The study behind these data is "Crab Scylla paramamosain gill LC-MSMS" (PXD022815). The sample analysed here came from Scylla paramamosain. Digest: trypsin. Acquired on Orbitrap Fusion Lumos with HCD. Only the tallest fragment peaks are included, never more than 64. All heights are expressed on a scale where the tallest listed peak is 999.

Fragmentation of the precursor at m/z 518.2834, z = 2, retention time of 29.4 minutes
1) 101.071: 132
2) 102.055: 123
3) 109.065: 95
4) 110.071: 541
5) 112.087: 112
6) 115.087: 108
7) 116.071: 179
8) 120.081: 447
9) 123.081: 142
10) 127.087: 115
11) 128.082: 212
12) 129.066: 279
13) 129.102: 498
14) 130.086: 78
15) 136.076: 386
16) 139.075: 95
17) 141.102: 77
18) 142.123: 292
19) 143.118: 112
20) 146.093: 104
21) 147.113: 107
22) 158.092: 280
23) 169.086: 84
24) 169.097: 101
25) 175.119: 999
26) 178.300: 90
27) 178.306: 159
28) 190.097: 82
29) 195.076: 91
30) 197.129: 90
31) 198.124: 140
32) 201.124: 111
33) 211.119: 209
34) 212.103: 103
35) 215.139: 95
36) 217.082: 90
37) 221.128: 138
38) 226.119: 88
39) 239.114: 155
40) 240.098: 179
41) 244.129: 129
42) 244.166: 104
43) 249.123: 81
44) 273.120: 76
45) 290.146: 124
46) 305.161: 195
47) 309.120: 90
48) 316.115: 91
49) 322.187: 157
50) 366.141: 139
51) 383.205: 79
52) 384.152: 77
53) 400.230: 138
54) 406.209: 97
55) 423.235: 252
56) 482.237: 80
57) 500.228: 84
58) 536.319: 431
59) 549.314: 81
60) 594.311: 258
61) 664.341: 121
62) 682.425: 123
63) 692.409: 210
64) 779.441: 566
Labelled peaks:
| m/z | ion |
|---|---|
| 175.119 | y1+ |
| 322.187 | y2+ |
| 423.235 | y3+ |
| 536.319 | y4+ |
| 692.409 | y6+ |
| 779.441 | y7+ |
| 158.092 | y1-NH3+ |
| 305.161 | y2-NH3+ |
| 406.209 | y3-NH3+ |
| 239.114 | b2-H2O+ |
| 240.098 | b2-NH3+ |
| 384.152 | b4-NH3+ |
| 482.237 | b5-H2O+ |
| 101.071 | a1+ |
| 226.119 | internal-SGV-H2O |
| 244.129 | internal-SGV |
| 273.120 | internal-QSG |
| 112.087 | immonium R-NH3 |
| 120.081 | immonium F |
Match: QQSGVLTFR - very high, 99%
Molecular formula: C45H74N14O14
Calculated mass: 1034.5509 Da
Explained intensity: 41%
Source protein: Basement membrane-specific heparan sulfate proteoglycan core protein (O3P69_003490, A0AAW0UMJ9)
Cleavage: one end was not made by the enzyme